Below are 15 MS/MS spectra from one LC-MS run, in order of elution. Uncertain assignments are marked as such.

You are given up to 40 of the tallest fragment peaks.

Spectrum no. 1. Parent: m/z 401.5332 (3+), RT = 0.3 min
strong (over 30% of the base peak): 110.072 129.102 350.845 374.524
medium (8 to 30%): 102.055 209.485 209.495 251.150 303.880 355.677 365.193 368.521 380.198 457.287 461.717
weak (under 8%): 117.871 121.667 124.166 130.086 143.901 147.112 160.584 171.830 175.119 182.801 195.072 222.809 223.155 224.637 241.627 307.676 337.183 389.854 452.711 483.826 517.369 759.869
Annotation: no ion series assigned
Best candidate: none found

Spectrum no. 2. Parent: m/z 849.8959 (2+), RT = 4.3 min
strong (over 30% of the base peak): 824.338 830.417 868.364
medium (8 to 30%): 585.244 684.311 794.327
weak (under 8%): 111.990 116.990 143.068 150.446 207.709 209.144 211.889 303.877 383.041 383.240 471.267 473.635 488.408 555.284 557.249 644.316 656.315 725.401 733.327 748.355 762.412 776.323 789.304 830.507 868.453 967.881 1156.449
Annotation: no ion series assigned
Best candidate: no peptide assigned

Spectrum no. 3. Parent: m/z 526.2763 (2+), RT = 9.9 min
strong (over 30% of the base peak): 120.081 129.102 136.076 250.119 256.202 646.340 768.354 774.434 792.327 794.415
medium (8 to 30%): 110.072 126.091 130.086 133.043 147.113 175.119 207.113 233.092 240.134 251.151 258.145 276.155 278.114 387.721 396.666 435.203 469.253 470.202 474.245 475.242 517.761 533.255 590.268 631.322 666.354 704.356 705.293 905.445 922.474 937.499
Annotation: {"147.113": "y(1)", "276.155": "y(2)", "533.255": "y(4)", "646.340": "y(5)", "774.434": "y(6)", "387.721": "y(6)++", "937.499": "y(7)", "469.253": "y(7)++", "278.114": "b(2)", "129.102": "y(1)-H2O", "130.086": "y(1)-NH3", "258.145": "y(2)-H2O", "250.119": "a(2)", "517.761": "precursor-NH3++", "136.076": "Y immonium"}
Best candidate: NYKLQEEK
Confidence: 99%

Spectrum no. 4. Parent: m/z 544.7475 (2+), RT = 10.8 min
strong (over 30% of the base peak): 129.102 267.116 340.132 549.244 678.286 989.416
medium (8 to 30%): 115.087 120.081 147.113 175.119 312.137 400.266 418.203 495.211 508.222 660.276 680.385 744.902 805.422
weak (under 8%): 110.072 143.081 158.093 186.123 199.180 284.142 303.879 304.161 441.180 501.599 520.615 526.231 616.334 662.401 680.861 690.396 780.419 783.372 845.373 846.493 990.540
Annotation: no ion series assigned
Best candidate: none found

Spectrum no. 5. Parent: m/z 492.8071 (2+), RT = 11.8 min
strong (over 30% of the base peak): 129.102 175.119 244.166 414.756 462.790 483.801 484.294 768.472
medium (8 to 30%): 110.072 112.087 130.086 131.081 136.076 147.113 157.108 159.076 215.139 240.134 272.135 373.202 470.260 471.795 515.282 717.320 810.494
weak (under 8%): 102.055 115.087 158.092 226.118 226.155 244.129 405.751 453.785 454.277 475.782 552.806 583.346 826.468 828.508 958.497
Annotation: {"175.119": "y(1)", "828.508": "y(7)", "414.756": "y(7)++", "810.494": "b(7)", "405.751": "b(7)++", "157.108": "y(1)-H2O", "158.092": "y(1)-NH3", "483.801": "precursor-H2O++", "484.294": "precursor-NH3++", "112.087": "R-NH3 immonium"}
Best candidate: RPSSLLRR
Confidence: 45%
Alternative assignments: RDLGVIRR, 15%; anything else, 40%
The evidence is split between these peptides.

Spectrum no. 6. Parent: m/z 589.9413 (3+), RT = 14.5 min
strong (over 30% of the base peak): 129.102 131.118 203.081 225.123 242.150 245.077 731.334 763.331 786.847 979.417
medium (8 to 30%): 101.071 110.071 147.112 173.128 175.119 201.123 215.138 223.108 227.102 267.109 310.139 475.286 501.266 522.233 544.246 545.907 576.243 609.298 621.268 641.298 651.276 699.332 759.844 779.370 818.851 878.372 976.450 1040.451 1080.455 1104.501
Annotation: no ion series assigned
Best candidate: unknown

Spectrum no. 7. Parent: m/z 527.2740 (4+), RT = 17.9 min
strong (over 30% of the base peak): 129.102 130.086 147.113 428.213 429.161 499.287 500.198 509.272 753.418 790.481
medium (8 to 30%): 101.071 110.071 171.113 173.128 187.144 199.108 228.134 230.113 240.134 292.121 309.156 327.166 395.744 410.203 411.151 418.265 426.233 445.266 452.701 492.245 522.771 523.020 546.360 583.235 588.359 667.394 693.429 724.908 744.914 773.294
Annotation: no ion series assigned
Best candidate: not identified

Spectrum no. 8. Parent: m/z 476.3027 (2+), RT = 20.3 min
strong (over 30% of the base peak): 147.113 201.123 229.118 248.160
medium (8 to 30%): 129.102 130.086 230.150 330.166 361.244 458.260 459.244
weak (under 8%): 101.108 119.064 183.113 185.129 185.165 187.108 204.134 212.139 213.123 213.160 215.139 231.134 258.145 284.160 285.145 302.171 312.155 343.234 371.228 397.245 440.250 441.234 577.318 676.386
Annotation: no ion series assigned
Best candidate: unassigned

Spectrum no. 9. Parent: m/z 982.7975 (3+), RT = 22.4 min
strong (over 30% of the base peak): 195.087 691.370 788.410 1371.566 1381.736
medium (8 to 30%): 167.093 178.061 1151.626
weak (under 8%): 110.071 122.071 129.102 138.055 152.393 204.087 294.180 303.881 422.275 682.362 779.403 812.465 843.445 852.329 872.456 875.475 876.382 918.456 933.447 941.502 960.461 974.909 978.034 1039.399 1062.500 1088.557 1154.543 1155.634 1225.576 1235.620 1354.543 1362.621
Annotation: no ion series assigned
Best candidate: not identified

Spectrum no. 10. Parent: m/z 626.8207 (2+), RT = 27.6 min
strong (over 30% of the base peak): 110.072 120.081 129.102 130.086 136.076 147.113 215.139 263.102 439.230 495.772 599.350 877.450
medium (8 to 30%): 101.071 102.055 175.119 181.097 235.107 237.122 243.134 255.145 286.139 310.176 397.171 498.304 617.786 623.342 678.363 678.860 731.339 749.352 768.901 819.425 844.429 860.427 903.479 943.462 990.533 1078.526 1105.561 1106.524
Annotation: {"147.113": "y(1)", "310.176": "y(2)", "877.450": "y(7)", "439.230": "y(7)++", "990.533": "y(8)", "495.772": "y(8)++", "1105.561": "y(9)", "263.102": "b(2)", "943.462": "b(8)", "1106.524": "b(9)", "129.102": "y(1)-H2O", "130.086": "y(1)-NH3", "860.427": "y(7)-NH3", "235.107": "a(2)", "1078.526": "a(9)", "102.055": "E immonium", "120.081": "F immonium", "136.076": "Y immonium"}
Best candidate: FDLPNREAYK
Confidence: 99%

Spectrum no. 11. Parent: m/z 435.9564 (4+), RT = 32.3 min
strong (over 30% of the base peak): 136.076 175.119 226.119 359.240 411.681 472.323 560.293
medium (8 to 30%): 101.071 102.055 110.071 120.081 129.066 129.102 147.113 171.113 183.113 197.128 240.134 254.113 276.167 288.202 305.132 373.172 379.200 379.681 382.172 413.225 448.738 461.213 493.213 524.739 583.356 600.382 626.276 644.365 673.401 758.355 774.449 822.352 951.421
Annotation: {"175.119": "y(1)", "276.167": "y(2)", "413.225": "y(3)", "560.293": "y(4)", "822.352": "y(6)", "411.681": "y(6)++", "493.213": "y(7)++", "373.172": "b(3)", "758.355": "y(6)-CH4SO", "379.681": "y(6)-CH4SO++", "461.213": "y(7)-CH4SO++", "226.119": "b(2)-H2O", "626.276": "b(6)-NH3", "102.055": "E immonium", "110.071": "H immonium", "120.081": "F immonium", "136.076": "Y immonium"}
Best candidate: DKEVGNLYDM[Oxidation]FHTR
Confidence: 99%

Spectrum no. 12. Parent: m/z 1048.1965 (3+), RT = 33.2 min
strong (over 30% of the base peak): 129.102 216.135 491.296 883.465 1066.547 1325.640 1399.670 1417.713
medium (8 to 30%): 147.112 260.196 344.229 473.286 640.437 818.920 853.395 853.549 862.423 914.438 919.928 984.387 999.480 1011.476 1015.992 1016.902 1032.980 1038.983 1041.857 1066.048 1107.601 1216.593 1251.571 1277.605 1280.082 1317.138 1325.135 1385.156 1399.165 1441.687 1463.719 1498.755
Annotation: no ion series assigned
Best candidate: not identified

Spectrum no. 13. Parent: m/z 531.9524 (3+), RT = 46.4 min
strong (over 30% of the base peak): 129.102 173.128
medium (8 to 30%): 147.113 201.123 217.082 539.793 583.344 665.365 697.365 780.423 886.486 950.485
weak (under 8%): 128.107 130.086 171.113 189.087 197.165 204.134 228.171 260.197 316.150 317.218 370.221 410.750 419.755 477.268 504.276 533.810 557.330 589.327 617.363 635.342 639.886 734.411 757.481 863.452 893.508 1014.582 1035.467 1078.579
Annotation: {"147.113": "y(1)", "260.197": "y(2)", "635.342": "y(5)", "734.411": "y(6)", "863.452": "y(7)", "950.485": "y(8)", "1078.579": "y(9)", "539.793": "y(9)++", "589.327": "y(10)++", "697.365": "y(12)++", "201.123": "b(2)", "129.102": "y(1)-H2O", "130.086": "y(1)-NH3", "886.486": "y(8)-CH4SO", "1014.582": "y(9)-CH4SO", "557.330": "y(10)-CH4SO++", "665.365": "y(12)-CH4SO++", "173.128": "a(2)", "189.087": "internal-SE-CO", "217.082": "internal-SE", "228.171": "internal-VK", "316.150": "internal-SEV"}
Best candidate: SLSEVKSEVEM[Oxidation]VIK
Confidence: 99%
Probably mixed in: VAIYLSERL (2+), giving b(2) 171.113, y(4) 504.276, y(5) 617.363, y(6) 780.423, y(7) 893.508

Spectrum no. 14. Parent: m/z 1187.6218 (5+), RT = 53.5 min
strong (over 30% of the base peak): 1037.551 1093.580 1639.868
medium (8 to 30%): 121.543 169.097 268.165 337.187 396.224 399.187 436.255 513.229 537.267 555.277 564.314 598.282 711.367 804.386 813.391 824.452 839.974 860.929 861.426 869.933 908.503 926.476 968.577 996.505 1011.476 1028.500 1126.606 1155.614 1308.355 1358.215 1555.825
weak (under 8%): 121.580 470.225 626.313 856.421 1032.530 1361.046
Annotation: no ion series assigned
Best candidate: no reliable match

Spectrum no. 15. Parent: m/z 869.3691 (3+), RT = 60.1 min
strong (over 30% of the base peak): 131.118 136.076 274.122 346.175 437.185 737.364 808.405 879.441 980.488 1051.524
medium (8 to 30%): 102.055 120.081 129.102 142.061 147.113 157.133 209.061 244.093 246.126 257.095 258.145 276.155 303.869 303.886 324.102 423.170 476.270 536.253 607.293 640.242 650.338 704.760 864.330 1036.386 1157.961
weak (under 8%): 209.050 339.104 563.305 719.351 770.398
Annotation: no ion series assigned
Best candidate: not identified

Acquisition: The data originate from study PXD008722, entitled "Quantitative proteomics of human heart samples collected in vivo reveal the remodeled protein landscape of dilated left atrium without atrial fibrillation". The specimen is from Homo sapiens. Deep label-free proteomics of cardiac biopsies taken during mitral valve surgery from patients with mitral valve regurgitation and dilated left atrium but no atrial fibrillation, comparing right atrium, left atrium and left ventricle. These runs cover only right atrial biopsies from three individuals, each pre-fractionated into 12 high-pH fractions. Sample details: material: right atrium biopsy; clinical group: mitral valve regurgitation; fraction: 10. Peptides were generated by digestion with trypsin. Fragmentation was carried out by HCD, with Q Exactive as the instrument.